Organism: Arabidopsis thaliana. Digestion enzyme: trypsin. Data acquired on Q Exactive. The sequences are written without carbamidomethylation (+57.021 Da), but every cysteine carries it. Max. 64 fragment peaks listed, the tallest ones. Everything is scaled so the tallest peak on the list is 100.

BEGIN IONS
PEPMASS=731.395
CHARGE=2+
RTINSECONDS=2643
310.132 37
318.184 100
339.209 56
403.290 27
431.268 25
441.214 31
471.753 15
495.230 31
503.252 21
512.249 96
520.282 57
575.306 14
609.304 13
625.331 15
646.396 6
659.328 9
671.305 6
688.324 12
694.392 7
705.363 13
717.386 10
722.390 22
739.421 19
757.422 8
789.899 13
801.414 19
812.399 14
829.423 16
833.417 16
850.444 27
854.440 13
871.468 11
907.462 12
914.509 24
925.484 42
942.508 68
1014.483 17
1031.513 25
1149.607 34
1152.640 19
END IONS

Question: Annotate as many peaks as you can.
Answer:
mz,ion
318.184,b3
431.268,b4
441.214,int. PTQN
503.252,y4-NH3
512.249,int. PTQNA
520.282,y4
609.304,int. PTQNAP
688.324,y6-NH3
705.363,y6
722.390,parent-H2O^2
739.421,b7-H2O
757.422,b7
833.417,y7
854.440,b8-NH3
871.468,b8
914.509,a9
925.484,b9-NH3
942.508,b9
1014.483,y9-NH3
1031.513,y9
1152.640,b11

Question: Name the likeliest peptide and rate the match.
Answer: FGLLPTQNAPLQY [0.99]

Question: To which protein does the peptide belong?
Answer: H/ACA ribonucleoprotein complex subunit 3-like protein (At2g20490, Q93XX8), residues 52 to 64 (not unique: other genes encoding it, 1).

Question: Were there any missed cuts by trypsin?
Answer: None.

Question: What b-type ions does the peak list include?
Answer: b3, b4, b7, b8, b9 and b11.

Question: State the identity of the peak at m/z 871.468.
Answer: m/z 871.468 is identified as b8, representing the first 8 residues (FGLLPTQN), charge 1+.